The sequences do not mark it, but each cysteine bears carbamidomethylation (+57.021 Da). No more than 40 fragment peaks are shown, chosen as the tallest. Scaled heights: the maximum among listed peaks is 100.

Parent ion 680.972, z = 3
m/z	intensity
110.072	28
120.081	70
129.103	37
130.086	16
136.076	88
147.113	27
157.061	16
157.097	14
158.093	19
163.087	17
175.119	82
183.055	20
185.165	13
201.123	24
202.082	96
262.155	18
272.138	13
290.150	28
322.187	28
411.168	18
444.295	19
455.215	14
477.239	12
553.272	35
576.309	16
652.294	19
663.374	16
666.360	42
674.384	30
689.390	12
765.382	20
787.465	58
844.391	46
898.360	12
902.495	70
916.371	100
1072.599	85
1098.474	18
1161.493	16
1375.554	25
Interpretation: SNIFTLSDICADLTGYGR + a calcium ion in place of two protons (+37.947 Da) (site open)
ID confidence: 40%
Alternatives: none found
Fragment annotation: 120.081 (F immonium) | 136.076 (Y immonium) | 158.093 (y1-NH3) | 175.119 (y1) | 201.123 (int(LS)) | 202.082 (b2) | 553.272 (y5) | 666.360 (y6) | 898.360 (b8-H2O) | 916.371 (b8) | 1375.554 (b12)

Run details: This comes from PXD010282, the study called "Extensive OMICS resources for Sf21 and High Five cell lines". The study's record names Spodoptera frugiperda and Trichoplusia ni. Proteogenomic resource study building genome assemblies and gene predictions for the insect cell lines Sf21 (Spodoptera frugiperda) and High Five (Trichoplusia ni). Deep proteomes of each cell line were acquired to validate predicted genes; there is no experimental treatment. Recorded for this sample: strain: Sf21; material: cells; extract: tryptic peptides, high pH reversed-phase prefractionated; method: MaxQuant Andromeda peak list, HCD FTMS. Digest: trypsin. Note that fragments of known charge are reported as if singly charged.